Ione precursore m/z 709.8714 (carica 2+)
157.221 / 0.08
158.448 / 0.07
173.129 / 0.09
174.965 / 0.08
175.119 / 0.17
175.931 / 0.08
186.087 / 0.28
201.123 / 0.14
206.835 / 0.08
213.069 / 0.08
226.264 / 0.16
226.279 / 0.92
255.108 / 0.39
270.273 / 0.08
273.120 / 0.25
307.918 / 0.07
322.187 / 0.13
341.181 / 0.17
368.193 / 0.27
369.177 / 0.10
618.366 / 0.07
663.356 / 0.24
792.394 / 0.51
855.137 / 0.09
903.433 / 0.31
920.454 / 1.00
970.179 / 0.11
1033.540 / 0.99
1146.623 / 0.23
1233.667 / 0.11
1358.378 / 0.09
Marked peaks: 173.129 (int(SL-CO)), 175.119 (y1), 186.087 (b2), 201.123 (int(SL)), 255.108 (b3-H2O), 273.120 (b3), 322.187 (y2), 368.193 (b4-H2O), 369.177 (b4-NH3), 663.356 (y5), 792.394 (y6), 903.433 (y7-NH3), 920.454 (y7), 1033.540 (y8), 1146.623 (y9), 1233.667 (y10)
Best candidate: ANSLLQENNLFR
Confidence in the match: near certain
Chemical formula: C61H99N19O20 | Calculated mass: 1417.7314 Da | Mass error: -2.2 ppm | Bonds covered: 8 of 11 | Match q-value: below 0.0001 | From protein: DNA-directed RNA polymerase subunit alpha (rpoA, Q8HUH2)

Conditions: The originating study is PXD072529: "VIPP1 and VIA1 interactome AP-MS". Organisms in this study: Synechocystis sp. PCC 6803 and Chlamydomonas reinhardtii. Experimental condition: extract: co-immunoprecipitation eluate, in-gel trypsin digest. Proteolysis: trypsin. These are HCD spectra.